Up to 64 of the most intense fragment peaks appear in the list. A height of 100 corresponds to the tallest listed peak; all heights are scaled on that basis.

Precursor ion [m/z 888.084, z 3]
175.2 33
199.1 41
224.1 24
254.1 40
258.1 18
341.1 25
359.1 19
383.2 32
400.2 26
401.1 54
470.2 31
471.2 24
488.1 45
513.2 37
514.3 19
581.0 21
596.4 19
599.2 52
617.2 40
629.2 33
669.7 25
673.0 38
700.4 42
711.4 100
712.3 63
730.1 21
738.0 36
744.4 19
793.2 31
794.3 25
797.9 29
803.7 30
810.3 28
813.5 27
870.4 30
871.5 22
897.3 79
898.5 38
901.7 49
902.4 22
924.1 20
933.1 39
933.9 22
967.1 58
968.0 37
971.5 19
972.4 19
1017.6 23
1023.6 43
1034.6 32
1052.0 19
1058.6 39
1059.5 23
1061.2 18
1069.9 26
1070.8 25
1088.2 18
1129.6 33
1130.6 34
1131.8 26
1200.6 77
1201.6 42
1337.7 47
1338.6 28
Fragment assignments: 897.3 b17++, 1200.6 y14+, 967.1 y20++, 401.1 b4+, 599.2 b6-H2O+, 901.7 y19++, 1337.7 y15+, 488.1 b5+, 1023.6 y21++, 700.4 y8+, 1201.6 y14+ iso1, 199.1 b2+, 617.2 b6+, 1058.6 y12+, 738.0 y16++, 175.2 y1+, 629.2 y7+, 1129.6 y13+, 870.4 y10+, 1338.6 y15+ iso1, 813.5 y9+, 400.2 y4+, 669.7 y15++, 1017.6 b20++, 1059.5 y12+ iso1, 871.5 y10+ iso1, 1052.0 b21-H2O++, 971.5 y11+, 1061.2 b21++, 258.1 a3+, 1088.2 y22++
Putative peptide: (-17.03)-QSSDSELMAQQHHAASTGLASAAGPAR (confidence 0.99)
Chemical formula: C108H172N36O41S; Calculated monoisotopic mass: 2661.2201 Da; Intensity explained: 53%; Bonds covered: 19 of 26; Organism: Mus musculus

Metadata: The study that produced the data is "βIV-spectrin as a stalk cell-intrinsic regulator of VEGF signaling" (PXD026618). Origin (species): Mus musculus. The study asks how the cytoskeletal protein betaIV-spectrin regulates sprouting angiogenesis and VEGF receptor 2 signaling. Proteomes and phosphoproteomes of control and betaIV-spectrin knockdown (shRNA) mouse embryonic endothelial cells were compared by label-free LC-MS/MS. Experimental condition: material: endothelial cells. Spectrometer: Orbitrap Fusion Lumos. Expect fragment mass errors of up to 0.5 m/z.